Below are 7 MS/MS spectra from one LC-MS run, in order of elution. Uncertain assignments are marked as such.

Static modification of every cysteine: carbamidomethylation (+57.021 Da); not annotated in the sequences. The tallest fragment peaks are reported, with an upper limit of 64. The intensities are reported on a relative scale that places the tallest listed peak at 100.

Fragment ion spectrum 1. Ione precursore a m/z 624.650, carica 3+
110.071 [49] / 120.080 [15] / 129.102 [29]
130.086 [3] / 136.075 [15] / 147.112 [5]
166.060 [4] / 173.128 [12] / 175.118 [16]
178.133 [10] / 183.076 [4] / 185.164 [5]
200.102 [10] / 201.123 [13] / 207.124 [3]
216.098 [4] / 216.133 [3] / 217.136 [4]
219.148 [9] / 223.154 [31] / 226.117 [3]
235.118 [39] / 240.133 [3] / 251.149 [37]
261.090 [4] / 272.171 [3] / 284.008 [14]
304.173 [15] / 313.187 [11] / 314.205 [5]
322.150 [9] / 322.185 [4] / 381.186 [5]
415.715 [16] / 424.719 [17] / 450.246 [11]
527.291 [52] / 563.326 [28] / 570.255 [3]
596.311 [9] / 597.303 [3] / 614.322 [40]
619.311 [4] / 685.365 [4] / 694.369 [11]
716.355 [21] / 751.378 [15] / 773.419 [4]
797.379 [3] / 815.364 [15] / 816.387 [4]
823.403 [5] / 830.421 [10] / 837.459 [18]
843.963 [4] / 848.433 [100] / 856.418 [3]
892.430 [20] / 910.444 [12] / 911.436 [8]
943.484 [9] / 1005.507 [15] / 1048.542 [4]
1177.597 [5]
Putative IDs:
- HLAQLMESIPHSPGPTR at M+1 | fairly high
Calculated monoisotopic mass: 1869.9520 Da
Matched intensity: 72%
Source protein: Glutaminyl-peptide cyclotransferase-like protein (QPCTL, Q9NXS2)
Position in protein: 242-258
Order not shown by the fragments: H1-L2, P13-T16
Peak identities:
110.071 [49] imm H / 120.080 [15] ? / 129.102 [29] ?
130.086 [3] ? / 136.075 [15] ? / 147.112 [5] ?
166.060 [4] ? / 173.128 [12] internal SI-CO / 175.118 [16] y1
178.133 [10] ? / 183.076 [4] ? / 185.164 [5] ?
200.102 [10] internal AQ / 201.123 [13] internal SI / 207.124 [3] internal PH-CO
216.098 [4] ? / 216.133 [3] ? / 217.136 [4] ?
219.148 [9] ? / 223.154 [31] a2 / 226.117 [3] ?
235.118 [39] internal PH / 240.133 [3] ? / 251.149 [37] b2
261.090 [4] internal ME / 272.171 [3] ? / 284.008 [14] ?
304.173 [15] b3-H2O / 313.187 [11] internal LAQ / 314.205 [5] ?
322.150 [9] internal PHS / 322.185 [4] b3 / 381.186 [5] ?
415.715 [16] y8-H2O^2+ / 424.719 [17] y8^2+ / 450.246 [11] b4
527.291 [52] y5 / 563.326 [28] b5 / 570.255 [3] ?
596.311 [9] y6-H2O / 597.303 [3] y6-NH3 / 614.322 [40] y6
619.311 [4] ? / 685.365 [4] ? / 694.369 [11] b6
716.355 [21] ? / 751.378 [15] y7 / 773.419 [4] ?
797.379 [3] ? / 815.364 [15] ? / 816.387 [4] ?
823.403 [5] b7 / 830.421 [10] y8-H2O / 837.459 [18] ?
843.963 [4] ? / 848.433 [100] y8 / 856.418 [3] ?
892.430 [20] b8-H2O / 910.444 [12] b8 / 911.436 [8] ?
943.484 [9] ? / 1005.507 [15] b9-H2O / 1048.542 [4] y10
1177.597 [5] y11

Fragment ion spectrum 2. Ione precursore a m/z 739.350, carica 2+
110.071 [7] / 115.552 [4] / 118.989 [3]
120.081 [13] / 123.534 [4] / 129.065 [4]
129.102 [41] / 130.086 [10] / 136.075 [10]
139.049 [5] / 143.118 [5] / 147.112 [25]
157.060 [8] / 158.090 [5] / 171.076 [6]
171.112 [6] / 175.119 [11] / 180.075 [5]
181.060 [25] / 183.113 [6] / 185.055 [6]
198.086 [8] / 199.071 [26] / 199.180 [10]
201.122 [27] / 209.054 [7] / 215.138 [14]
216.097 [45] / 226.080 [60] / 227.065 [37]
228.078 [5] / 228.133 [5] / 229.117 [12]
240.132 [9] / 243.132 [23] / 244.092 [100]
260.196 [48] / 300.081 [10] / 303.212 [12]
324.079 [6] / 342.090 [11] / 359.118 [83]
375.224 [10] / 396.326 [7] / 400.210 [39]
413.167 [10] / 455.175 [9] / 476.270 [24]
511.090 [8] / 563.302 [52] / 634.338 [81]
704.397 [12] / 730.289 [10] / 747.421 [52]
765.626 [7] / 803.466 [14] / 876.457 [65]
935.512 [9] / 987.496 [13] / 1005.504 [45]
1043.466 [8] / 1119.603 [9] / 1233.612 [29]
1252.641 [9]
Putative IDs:
- NEDLEEIASTDLK at M+1 | fairly high
Calculated monoisotopic mass: 1475.6991 Da
Matched intensity: 72%
Source protein: Immunoglobulin-binding protein 1 (IGBP1, P78318)
Position in protein: 65-77
Order not shown by the fragments: N1-E2
Peak identities:
110.071 [7] ? / 115.552 [4] ? / 118.989 [3] ?
120.081 [13] ? / 123.534 [4] ? / 129.065 [4] ?
129.102 [41] y1-H2O / 130.086 [10] y1-NH3 / 136.075 [10] ?
139.049 [5] ? / 143.118 [5] ? / 147.112 [25] y1
157.060 [8] ? / 158.090 [5] ? / 171.076 [6] ?
171.112 [6] ? / 175.119 [11] ? / 180.075 [5] ?
181.060 [25] ? / 183.113 [6] ? / 185.055 [6] ?
198.086 [8] ? / 199.071 [26] ? / 199.180 [10] ?
201.122 [27] internal DL-CO / 209.054 [7] ? / 215.138 [14] internal LE-CO
216.097 [45] a2 / 226.080 [60] b2-H2O / 227.065 [37] b2-NH3
228.078 [5] ? / 228.133 [5] ? / 229.117 [12] internal DL
240.132 [9] ? / 243.132 [23] internal LE / 244.092 [100] b2
260.196 [48] y2 / 300.081 [10] ? / 303.212 [12] ?
324.079 [6] ? / 342.090 [11] b3-NH3 / 359.118 [83] b3
375.224 [10] y3 / 396.326 [7] ? / 400.210 [39] ?
413.167 [10] ? / 455.175 [9] b4-NH3 / 476.270 [24] y4
511.090 [8] ? / 563.302 [52] y5 / 634.338 [81] y6
704.397 [12] ? / 730.289 [10] b6 / 747.421 [52] y7
765.626 [7] ? / 803.466 [14] ? / 876.457 [65] y8
935.512 [9] ? / 987.496 [13] y9-H2O / 1005.504 [45] y9
1043.466 [8] ? / 1119.603 [9] ? / 1233.612 [29] y11
1252.641 [9] ?

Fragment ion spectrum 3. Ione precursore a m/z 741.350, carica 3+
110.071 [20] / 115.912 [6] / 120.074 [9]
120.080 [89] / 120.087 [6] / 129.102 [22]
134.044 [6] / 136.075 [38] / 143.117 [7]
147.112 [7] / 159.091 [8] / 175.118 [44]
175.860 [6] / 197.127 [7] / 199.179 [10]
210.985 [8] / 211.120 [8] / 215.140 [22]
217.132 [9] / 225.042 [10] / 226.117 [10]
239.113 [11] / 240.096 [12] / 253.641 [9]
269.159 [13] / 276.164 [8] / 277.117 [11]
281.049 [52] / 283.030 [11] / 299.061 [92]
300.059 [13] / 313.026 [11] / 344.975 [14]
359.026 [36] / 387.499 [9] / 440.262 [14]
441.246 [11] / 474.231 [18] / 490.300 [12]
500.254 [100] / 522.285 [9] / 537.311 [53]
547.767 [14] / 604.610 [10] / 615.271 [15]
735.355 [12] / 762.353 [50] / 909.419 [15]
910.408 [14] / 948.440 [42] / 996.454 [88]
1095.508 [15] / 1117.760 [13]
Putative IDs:
- QQILHSEEFLSFFDHSTR at M+1 | low
- QQ[Deamidated]ILHSEEFLSFFDHSTR | very low
- Q[Deamidated]QILHSEEFLSFFDHSTR | very low
Source protein: Cytoplasmic dynein 1 intermediate chain 2 (DYNC1I2, Q13409)
Position in protein: 214-231
Peak identities, taking the likeliest candidate:
110.071 [20] imm H / 115.912 [6] ? / 120.074 [9] ?
120.080 [89] imm F / 120.087 [6] ? / 129.102 [22] ?
134.044 [6] ? / 136.075 [38] ? / 143.117 [7] ?
147.112 [7] ? / 159.091 [8] ? / 175.118 [44] y1
175.860 [6] ? / 197.127 [7] ? / 199.179 [10] ?
210.985 [8] ? / 211.120 [8] ? / 215.140 [22] ?
217.132 [9] ? / 225.042 [10] ? / 226.117 [10] ?
239.113 [11] b2-H2O / 240.096 [12] b2-NH3 / 253.641 [9] ?
269.159 [13] ? / 276.164 [8] y2 / 277.117 [11] internal EF
281.049 [52] ? / 283.030 [11] ? / 299.061 [92] ?
300.059 [13] ? / 313.026 [11] ? / 344.975 [14] ?
359.026 [36] ? / 387.499 [9] ? / 440.262 [14] ?
441.246 [11] ? / 474.231 [18] b8-H2O^2+ / 490.300 [12] ?
500.254 [100] y4 / 522.285 [9] ? / 537.311 [53] ?
547.767 [14] b9-H2O^2+ / 604.610 [10] ? / 615.271 [15] ?
735.355 [12] parent-NH3^3+ / 762.353 [50] y6 / 909.419 [15] y7
910.408 [14] ? / 948.440 [42] b8-NH3 / 996.454 [88] y8
1095.508 [15] b9-NH3 / 1117.760 [13] ?

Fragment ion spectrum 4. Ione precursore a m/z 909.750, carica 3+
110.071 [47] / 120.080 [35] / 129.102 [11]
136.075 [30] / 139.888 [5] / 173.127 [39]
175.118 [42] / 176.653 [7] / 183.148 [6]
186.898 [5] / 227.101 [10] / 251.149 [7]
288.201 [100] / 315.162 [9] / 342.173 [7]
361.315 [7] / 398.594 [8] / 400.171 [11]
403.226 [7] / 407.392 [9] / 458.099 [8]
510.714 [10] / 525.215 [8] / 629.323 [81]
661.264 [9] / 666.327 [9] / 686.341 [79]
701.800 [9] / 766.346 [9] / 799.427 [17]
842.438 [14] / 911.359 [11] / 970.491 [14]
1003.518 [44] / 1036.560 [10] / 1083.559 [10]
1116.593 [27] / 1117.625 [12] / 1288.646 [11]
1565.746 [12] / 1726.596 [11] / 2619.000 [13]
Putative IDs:
- YSHDFNFHINYGDLGFLGPEDLR at M+1 | low
- YSHDFN[Deamidated]FHINYGDLGFLGPEDLR | very low
- YSHDFNFHIN[Deamidated]YGDLGFLGPEDLR | very low
Source protein: Hypoxia up-regulated protein 1 (HYOU1, Q9Y4L1)
Position in protein: 487-509
Peak identities, taking the likeliest candidate:
110.071 [47] imm H / 120.080 [35] imm F / 129.102 [11] ?
136.075 [30] imm Y / 139.888 [5] ? / 173.127 [39] ?
175.118 [42] y1 / 176.653 [7] ? / 183.148 [6] ?
186.898 [5] ? / 227.101 [10] internal PE / 251.149 [7] internal HI
288.201 [100] y2 / 315.162 [9] y5^2+ / 342.173 [7] ?
361.315 [7] ? / 398.594 [8] ? / 400.171 [11] ?
403.226 [7] y3 / 407.392 [9] ? / 458.099 [8] ?
510.714 [10] ? / 525.215 [8] ? / 629.323 [81] y5
661.264 [9] ? / 666.327 [9] ? / 686.341 [79] y6
701.800 [9] ? / 766.346 [9] ? / 799.427 [17] y7
842.438 [14] ? / 911.359 [11] b7 / 970.491 [14] ?
1003.518 [44] y9 / 1036.560 [10] ? / 1083.559 [10] ?
1116.593 [27] y10 / 1117.625 [12] ? / 1288.646 [11] y12
1565.746 [12] y14 / 1726.596 [11] ? / 2619.000 [13] ?

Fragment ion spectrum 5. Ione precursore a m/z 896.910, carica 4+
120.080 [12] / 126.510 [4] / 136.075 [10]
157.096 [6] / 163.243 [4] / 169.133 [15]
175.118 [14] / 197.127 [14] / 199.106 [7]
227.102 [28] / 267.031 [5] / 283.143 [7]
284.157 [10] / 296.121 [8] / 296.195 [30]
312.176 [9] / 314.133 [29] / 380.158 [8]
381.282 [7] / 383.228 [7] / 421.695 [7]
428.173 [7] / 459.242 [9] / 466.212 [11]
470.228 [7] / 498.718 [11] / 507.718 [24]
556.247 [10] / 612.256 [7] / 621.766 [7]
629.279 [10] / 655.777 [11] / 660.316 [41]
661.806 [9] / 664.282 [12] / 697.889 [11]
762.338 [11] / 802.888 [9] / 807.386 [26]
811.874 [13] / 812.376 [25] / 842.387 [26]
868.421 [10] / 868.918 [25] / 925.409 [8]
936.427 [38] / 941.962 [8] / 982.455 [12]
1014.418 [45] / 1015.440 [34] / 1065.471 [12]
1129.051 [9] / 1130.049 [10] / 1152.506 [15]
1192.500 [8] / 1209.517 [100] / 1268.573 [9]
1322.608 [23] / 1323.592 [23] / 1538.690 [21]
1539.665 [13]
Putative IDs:
- GDHRYPSSNPESPVVIFYSEIGSEEFSNFHR at M+1 | fairly high
Calculated monoisotopic mass: 3582.6440 Da
Matched intensity: 81%
Source protein: UDP-glucose:glycoprotein glucosyltransferase 1 (UGGT1, Q9NYU2)
Position in protein: 182-212
Order not shown by the fragments: G1-R4, P6-N9, E11-S12, P13-V14, S19-E20, S27-N28
Peak identities:
120.080 [12] imm F / 126.510 [4] ? / 136.075 [10] imm Y
157.096 [6] ? / 163.243 [4] ? / 169.133 [15] internal PV-CO
175.118 [14] y1 / 197.127 [14] internal PV / 199.106 [7] internal PE-CO
227.102 [28] internal PE / 267.031 [5] ? / 283.143 [7] ?
284.157 [10] internal SPV / 296.121 [8] internal PES-H2O / 296.195 [30] internal PVV
312.176 [9] y2 / 314.133 [29] internal PES / 380.158 [8] ?
381.282 [7] ? / 383.228 [7] internal SPVV / 421.695 [7] ?
428.173 [7] internal SNPE / 459.242 [9] y3 / 466.212 [11] b4
470.228 [7] ? / 498.718 [11] b9-H2O^2+ / 507.718 [24] b9^2+
556.247 [10] b10^2+ / 612.256 [7] b5-NH3 / 621.766 [7] ?
629.279 [10] b5 / 655.777 [11] b12-NH3^2+ / 660.316 [41] y5
661.806 [9] y11^2+ / 664.282 [12] b12^2+ / 697.889 [11] ?
762.338 [11] b14^2+ / 802.888 [9] b15-H2O^2+ / 807.386 [26] y6
811.874 [13] b15^2+ / 812.376 [25] b15^2+ iso1 / 842.387 [26] y14-H2O^2+
868.421 [10] b16^2+ / 868.918 [25] b16^2+ iso1 / 925.409 [8] ?
936.427 [38] y7 / 941.962 [8] b17^2+ / 982.455 [12] ?
1014.418 [45] b9 / 1015.440 [34] ? / 1065.471 [12] y8
1129.051 [9] y19^2+ / 1130.049 [10] ? / 1152.506 [15] y9
1192.500 [8] y10-NH3 / 1209.517 [100] y10 / 1268.573 [9] ?
1322.608 [23] y11 / 1323.592 [23] ? / 1538.690 [21] y13
1539.665 [13] ?

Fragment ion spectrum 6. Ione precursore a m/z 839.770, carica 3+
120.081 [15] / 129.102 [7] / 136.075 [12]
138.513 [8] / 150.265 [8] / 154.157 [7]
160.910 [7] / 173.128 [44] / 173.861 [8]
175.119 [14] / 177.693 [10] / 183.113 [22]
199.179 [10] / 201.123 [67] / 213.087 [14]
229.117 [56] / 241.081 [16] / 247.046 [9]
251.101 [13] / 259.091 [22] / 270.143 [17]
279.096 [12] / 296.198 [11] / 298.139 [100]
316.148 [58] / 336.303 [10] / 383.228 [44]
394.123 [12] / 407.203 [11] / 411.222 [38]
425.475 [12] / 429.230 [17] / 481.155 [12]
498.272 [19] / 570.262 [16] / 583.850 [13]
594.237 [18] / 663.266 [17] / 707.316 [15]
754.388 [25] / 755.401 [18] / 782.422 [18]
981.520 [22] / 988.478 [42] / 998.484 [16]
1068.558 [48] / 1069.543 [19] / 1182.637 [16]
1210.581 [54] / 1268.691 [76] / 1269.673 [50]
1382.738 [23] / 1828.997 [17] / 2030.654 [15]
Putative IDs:
- LDSLLSDYDILSLSNIQQHSVR at M+1 | medium
- LDSLLSDYDILSLSN[Deamidated]IQQHSVR | very low
A deamidated peptide is hard to tell from a heavier isotope of the unmodified one.
Source protein: Disintegrin and metalloproteinase domain-containing protein 17 (ADAM17, P78536)
Position in protein: 35-56
Peak identities, taking the likeliest candidate:
120.081 [15] ? / 129.102 [7] ? / 136.075 [12] imm Y
138.513 [8] ? / 150.265 [8] ? / 154.157 [7] ?
160.910 [7] ? / 173.128 [44] ? / 173.861 [8] ?
175.119 [14] y1 / 177.693 [10] ? / 183.113 [22] ?
199.179 [10] ? / 201.123 [67] a2 / 213.087 [14] ?
229.117 [56] b2 / 241.081 [16] ? / 247.046 [9] ?
251.101 [13] internal DY-CO / 259.091 [22] ? / 270.143 [17] ?
279.096 [12] internal DY / 296.198 [11] ? / 298.139 [100] b3-H2O
316.148 [58] b3 / 336.303 [10] ? / 383.228 [44] ?
394.123 [12] internal DYD / 407.203 [11] ? / 411.222 [38] b4-H2O
425.475 [12] ? / 429.230 [17] b4 / 481.155 [12] internal SDYD
498.272 [19] y4 / 570.262 [16] ? / 583.850 [13] ?
594.237 [18] ? / 663.266 [17] ? / 707.316 [15] ?
754.388 [25] y6 / 755.401 [18] ? / 782.422 [18] ?
981.520 [22] y8 / 988.478 [42] ? / 998.484 [16] ?
1068.558 [48] y9 / 1069.543 [19] b19-H2O^2+ / 1182.637 [16] ?
1210.581 [54] ? / 1268.691 [76] y11 / 1269.673 [50] ?
1382.738 [23] ? / 1828.997 [17] ? / 2030.654 [15] ?

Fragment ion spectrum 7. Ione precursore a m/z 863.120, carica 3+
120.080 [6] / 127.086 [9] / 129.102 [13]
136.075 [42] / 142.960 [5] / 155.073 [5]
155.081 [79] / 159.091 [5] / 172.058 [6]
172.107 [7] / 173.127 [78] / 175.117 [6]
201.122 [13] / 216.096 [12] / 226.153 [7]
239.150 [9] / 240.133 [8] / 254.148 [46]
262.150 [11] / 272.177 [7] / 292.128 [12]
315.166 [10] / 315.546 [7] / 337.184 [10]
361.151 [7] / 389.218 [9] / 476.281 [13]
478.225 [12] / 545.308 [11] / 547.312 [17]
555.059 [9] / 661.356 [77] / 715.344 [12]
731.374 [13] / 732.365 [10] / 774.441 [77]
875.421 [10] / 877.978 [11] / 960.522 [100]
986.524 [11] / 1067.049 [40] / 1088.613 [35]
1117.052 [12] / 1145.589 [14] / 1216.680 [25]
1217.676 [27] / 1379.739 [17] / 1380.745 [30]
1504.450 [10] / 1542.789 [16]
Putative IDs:
- SLPGVYTNVIYYQKWINATISR at M+1 | low
- SLPGVYTN[Deamidated]VIYYQKWINATISR | very low
A deamidated peptide is hard to tell from a heavier isotope of the unmodified one.
Source protein: Serine protease 48 (PRSS48, Q7RTY5)
Position in protein: 247-268
Peak identities, taking the likeliest candidate:
120.080 [6] ? / 127.086 [9] internal PG-CO / 129.102 [13] ?
136.075 [42] imm Y / 142.960 [5] ? / 155.073 [5] ?
155.081 [79] internal PG / 159.091 [5] imm W / 172.058 [6] ?
172.107 [7] ? / 173.127 [78] a2 / 175.117 [6] y1
201.122 [13] b2 / 216.096 [12] internal TN / 226.153 [7] ?
239.150 [9] ? / 240.133 [8] ? / 254.148 [46] internal PGV
262.150 [11] y2 / 272.177 [7] ? / 292.128 [12] internal YQ
315.166 [10] internal TNV / 315.546 [7] ? / 337.184 [10] b4-H2O
361.151 [7] ? / 389.218 [9] ? / 476.281 [13] y4
478.225 [12] internal VYTN / 545.308 [11] ? / 547.312 [17] y5
555.059 [9] ? / 661.356 [77] y6 / 715.344 [12] ?
731.374 [13] ? / 732.365 [10] ? / 774.441 [77] y7
875.421 [10] ? / 877.978 [11] y14^2+ / 960.522 [100] y8
986.524 [11] ? / 1067.049 [40] y17^2+ / 1088.613 [35] y9
1117.052 [12] ? / 1145.589 [14] ? / 1216.680 [25] y10
1217.676 [27] y10 iso1 / 1379.739 [17] y11 / 1380.745 [30] y11 iso1
1504.450 [10] ? / 1542.789 [16] y12

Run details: The sample under study is from Homo sapiens. For digestion, trypsin was used. The fragments were produced by HCD.